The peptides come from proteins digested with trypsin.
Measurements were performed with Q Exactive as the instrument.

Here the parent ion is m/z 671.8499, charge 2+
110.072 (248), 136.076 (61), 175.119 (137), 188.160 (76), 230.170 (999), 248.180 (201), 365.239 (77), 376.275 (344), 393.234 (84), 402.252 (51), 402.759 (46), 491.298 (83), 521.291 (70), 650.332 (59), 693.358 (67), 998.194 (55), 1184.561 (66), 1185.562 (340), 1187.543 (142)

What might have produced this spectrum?
  [TMT6plex]-YQESDDK[TMT6plex], very high

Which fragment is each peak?
376.275 [y1+]; 491.298 [y2+]; 693.358 [y4+]; 393.234 [b1+]; 521.291 [b2+]; 650.332 [b3+]; 365.239 [a1+]; 136.076 [imm. Y]; 230.170 [cleaved tag]

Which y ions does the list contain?
y1, y2 and y4.

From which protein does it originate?
Vitellogenin domain-containing protein (APOB, A0ABI7X5H2), residues 3915 to 3921.

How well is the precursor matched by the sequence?
The calculated m/z equals 671.8482; accordingly, the error equals +2.6 ppm.

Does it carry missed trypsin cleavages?
The peptide contains none.